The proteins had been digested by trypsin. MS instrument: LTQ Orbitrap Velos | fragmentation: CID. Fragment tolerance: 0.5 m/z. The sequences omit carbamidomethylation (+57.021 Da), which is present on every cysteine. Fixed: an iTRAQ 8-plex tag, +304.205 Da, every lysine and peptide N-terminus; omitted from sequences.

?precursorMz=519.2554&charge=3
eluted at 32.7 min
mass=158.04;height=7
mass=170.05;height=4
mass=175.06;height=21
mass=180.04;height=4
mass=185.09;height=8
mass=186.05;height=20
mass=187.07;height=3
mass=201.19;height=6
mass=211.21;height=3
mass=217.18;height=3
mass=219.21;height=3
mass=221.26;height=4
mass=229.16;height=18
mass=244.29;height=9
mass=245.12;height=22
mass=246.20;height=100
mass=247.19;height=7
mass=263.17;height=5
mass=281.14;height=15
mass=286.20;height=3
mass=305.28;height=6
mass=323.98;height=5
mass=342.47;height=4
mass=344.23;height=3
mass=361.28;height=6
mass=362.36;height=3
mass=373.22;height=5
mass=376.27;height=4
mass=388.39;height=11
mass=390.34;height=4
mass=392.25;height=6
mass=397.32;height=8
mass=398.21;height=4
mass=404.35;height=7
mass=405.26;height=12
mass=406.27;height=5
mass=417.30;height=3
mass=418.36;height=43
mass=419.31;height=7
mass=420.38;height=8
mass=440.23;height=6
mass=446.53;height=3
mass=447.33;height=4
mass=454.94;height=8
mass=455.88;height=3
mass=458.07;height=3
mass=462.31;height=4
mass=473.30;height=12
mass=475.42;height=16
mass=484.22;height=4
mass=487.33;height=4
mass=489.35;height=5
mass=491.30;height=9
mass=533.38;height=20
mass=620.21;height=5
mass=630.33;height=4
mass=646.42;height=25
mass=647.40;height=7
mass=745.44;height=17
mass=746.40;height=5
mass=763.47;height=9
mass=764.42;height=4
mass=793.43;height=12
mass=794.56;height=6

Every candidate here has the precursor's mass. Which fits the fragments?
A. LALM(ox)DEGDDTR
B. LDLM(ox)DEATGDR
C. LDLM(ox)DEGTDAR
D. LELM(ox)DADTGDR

Option C: LDLM(ox)DEGTDAR. The counts of b and y ions that match are 4 for A, 7 for B, 10 for C and 2 for D.

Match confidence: 99%
Peak annotations: y1 +R = 175.06, y2 +A = 246.20, y3 +D = 361.28, y4 +T = 462.31, y7 +DEG = 763.47, b1 +L = 418.36, b2 +D = 533.38, b3 +L = 646.42, b4 +M(ox) = 793.43, b4 2+ = 397.32, y2-NH3 = 229.16, y3-NH3 = 344.23, a1 = 390.34, b1 13C = 419.31, b3 13C = 647.40, y7 13C = 764.42, b4 13C = 794.56